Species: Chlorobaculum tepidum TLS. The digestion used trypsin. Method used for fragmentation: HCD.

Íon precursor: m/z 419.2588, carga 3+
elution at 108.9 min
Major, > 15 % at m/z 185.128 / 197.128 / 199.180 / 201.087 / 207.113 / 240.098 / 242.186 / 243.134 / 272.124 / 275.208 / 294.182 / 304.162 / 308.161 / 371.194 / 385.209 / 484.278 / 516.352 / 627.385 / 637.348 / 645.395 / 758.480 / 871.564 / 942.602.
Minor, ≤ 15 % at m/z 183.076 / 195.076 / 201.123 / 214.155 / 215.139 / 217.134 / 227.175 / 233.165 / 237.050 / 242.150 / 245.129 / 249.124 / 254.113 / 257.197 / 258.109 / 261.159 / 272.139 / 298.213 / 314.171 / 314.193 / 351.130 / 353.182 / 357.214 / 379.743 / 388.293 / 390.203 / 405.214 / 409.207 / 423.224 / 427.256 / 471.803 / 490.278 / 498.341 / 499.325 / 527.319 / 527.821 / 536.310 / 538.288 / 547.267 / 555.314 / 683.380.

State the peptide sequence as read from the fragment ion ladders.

The precursor's neutral mass is 1254.755 Da, given m/z 419.2588 and charge 3+.

y fragments, read from the C-terminus, starting with one water and one proton (19.018):
y2 275.208: +256.190 = a mass that would fit K + K
y3 388.293: +113.085 = L/I
y4 516.352: +128.059 = Q
y5 645.395: +129.043 = E
y6 758.480: +113.085 = L/I
y7 871.564: +113.084 = L/I
y8 942.602: +71.038 = A
Delta (MH+ - last y): 313.16 = a stretch that the mass alone does not identify

Starting from a proton (1.007), the b series reads from the N-terminus:
b2 185.128: +184.121 = maybe A + L/I; order not shown
b3 314.171: +129.043 = E
b4 385.209: +71.038 = A

Sequence with mass gaps: [184.121 Da]EALLEQL[256.190 Da]. L = Leu or Ile.

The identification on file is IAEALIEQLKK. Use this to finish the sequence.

The gap of 184.121 is IA, calculated 184.121.
The gap of 256.190 is KK, calculated 256.190.
The whole peptide comes to 1254.755 Da, against 1254.755 measured.

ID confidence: 99%
Assigned peaks:
b2: 185.13
internal AEA-H2O: 254.11
y2-H2O: 257.20
internal AEA: 272.12
y2: 275.21
internal ALI: 298.21
b3: 314.17
y5-H2O++: 314.19
internal IEQ-H2O: 353.18
a4: 357.21
internal IEQ: 371.19
y6++: 379.74
b4: 385.21
y3: 388.29
internal EALI: 427.26
y8++: 471.80
internal LIEQ: 484.28
y4-H2O: 498.34
y4-NH3: 499.33
y4: 516.35
y9-H2O++: 527.32
y9-H2O++ M+1: 527.82
y5-H2O: 627.39
y5: 645.40
y6: 758.48
y7: 871.56
y8: 942.60